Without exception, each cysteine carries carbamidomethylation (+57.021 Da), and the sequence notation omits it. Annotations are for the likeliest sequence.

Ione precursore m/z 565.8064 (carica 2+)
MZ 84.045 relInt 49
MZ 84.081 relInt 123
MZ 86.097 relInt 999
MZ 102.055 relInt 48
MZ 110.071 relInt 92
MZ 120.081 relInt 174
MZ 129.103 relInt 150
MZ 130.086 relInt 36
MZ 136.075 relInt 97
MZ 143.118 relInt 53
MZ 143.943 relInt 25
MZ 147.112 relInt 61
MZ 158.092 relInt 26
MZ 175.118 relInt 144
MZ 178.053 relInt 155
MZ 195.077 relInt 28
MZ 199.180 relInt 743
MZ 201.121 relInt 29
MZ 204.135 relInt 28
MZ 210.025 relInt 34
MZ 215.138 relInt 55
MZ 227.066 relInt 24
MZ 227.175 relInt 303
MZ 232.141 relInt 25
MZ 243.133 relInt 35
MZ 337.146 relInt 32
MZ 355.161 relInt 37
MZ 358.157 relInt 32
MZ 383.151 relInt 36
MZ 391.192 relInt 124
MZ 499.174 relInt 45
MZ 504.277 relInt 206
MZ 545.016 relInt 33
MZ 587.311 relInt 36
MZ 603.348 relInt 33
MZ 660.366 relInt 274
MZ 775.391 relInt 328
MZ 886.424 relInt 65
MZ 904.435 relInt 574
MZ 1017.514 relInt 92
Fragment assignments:
ion	m/z
y1	175.118
y3	391.192
y4	504.277
y5	603.348
y6	660.366
y7	775.391
y8	904.435
y9	1017.514
b2	227.175
y1-NH3	158.092
y8-H2O	886.424
a2	199.180
int(IS)	201.121
int(LE-CO)	215.138
int(LE)	243.133
int(LED)	358.157
Imm-E-H2O	84.045
Imm-L/I	86.097
Imm-E	102.055
Best candidate: LLEDGVISER
P(correct): 0.99
Also possible: n/a
Precursor mass error: +0.3 ppm | Matched intensity: 76% | Bonds covered: 8 of 9 | Neutral mass: 1129.598 Da | Order not fixed by the main ion series: S8-E9

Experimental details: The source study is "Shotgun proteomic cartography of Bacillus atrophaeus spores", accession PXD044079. Organism of origin: Bacillus atrophaeus ATCC 9372. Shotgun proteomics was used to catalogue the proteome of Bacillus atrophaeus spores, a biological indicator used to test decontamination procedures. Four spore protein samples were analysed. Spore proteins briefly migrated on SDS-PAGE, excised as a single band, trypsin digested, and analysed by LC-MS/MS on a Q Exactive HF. Recorded for this sample: strain: ATCC 9372; material: spores; extract: SDS-PAGE single band, trypsin digest. The peptides result from digestion with trypsin. Mass spectrometer: Q Exactive HF.